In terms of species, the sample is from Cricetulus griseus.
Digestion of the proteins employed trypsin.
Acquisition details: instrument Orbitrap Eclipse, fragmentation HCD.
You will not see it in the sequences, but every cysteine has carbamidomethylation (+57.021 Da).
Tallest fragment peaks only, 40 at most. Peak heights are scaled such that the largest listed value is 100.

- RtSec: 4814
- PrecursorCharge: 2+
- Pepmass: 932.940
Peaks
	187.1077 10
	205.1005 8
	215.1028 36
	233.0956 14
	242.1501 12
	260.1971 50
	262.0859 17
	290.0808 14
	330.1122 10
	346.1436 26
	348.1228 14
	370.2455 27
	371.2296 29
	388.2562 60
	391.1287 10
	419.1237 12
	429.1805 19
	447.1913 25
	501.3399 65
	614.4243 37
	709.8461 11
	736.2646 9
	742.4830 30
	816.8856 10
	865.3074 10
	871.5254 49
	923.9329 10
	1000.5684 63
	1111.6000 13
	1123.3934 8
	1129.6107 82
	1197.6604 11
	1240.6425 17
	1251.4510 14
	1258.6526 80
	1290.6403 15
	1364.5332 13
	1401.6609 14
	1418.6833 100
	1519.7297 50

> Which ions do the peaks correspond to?
260.20 [y2] | 388.26 [y3] | 501.34 [y4] | 614.42 [y5] | 742.48 [y6] | 871.53 [y7] | 1000.57 [y8] | 1129.61 [y9] | 1258.65 [y10] | 1418.68 [y11] | 709.85 [y11^2] | 1519.73 [y12] | 215.10 [b2] | 346.14 [b3] | 447.19 [b4] | 736.26 [b6] | 865.31 [b7] | 1123.39 [b9] | 1251.45 [b10] | 1364.53 [b11] | 370.25 [y3-18] | 371.23 [y3-17] | 1111.60 [y9-18] | 1240.64 [y10-18] | 1401.66 [y11-17] | 816.89 [y13-18^2] | 429.18 [b4-18] | 187.11 [a2] | 923.93 [parent-18^2] | 205.10 [int MT-28] | 233.10 [int MT] | 242.15 [int QL] | 262.09 [int TC] | 290.08 [int CE] | 330.11 [int DMT-18] | 348.12 [int DMT] | 391.13 [int TCE] | 419.12 [int CEE]

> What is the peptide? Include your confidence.
VDMTCEEEEQLLQLK (confidence 99%)

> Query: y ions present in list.
y2, y3, y4, y5, y6, y7, y8, y9, y10, y11 and y12.